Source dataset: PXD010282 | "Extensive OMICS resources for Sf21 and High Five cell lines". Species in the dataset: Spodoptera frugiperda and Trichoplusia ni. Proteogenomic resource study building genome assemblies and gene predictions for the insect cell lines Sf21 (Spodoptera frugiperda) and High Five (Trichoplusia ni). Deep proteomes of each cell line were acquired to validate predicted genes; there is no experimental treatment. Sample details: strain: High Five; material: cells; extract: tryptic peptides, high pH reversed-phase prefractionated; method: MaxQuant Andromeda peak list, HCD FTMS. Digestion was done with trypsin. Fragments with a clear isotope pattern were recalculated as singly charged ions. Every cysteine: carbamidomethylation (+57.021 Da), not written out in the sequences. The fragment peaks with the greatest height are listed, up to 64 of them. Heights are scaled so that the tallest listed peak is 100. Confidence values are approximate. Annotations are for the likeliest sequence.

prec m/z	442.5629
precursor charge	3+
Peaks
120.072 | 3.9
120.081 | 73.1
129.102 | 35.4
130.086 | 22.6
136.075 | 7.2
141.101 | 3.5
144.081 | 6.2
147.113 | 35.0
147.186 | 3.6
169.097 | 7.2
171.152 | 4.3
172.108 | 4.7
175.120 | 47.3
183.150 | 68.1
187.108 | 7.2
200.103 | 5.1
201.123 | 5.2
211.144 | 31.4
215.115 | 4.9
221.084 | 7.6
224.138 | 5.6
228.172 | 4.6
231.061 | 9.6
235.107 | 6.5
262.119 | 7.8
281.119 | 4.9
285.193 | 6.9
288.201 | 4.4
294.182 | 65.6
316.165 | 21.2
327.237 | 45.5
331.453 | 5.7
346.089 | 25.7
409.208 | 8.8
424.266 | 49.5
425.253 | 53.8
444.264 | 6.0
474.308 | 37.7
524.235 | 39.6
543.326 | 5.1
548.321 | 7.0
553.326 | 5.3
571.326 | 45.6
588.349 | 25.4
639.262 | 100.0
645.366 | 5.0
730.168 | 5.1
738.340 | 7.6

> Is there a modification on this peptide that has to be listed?
No modification to report.

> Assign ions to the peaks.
[(147.113, "y1+ +K"), (294.182, "y2+ +F"), (409.208, "y3+ +D"), (524.235, "y4+ +D"), (639.262, "y5+ +D"), (228.172, "b2+ +KV"), (327.237, "b3+ +V"), (474.308, "b4+ +F"), (588.349, "b5+ +N"), (129.102, "y1-H2O+"), (130.086, "y1-NH3+"), (211.144, "b2-NH3+"), (571.326, "b5-NH3+"), (231.061, "internal DD"), (262.119, "internal FN"), (346.089, "internal DDD"), (120.081, "F immonium")]

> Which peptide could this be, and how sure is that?
KVVFNVDDDFK, probability 99%

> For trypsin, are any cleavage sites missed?
1; cleavage was missed after K1.

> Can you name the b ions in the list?
b2, b3, b4 and b5.

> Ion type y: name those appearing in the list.
y1, y2, y3, y4 and y5.

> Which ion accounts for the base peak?
m/z 639.262: y5+, the last 5 residues (DDDFK), charge 1+.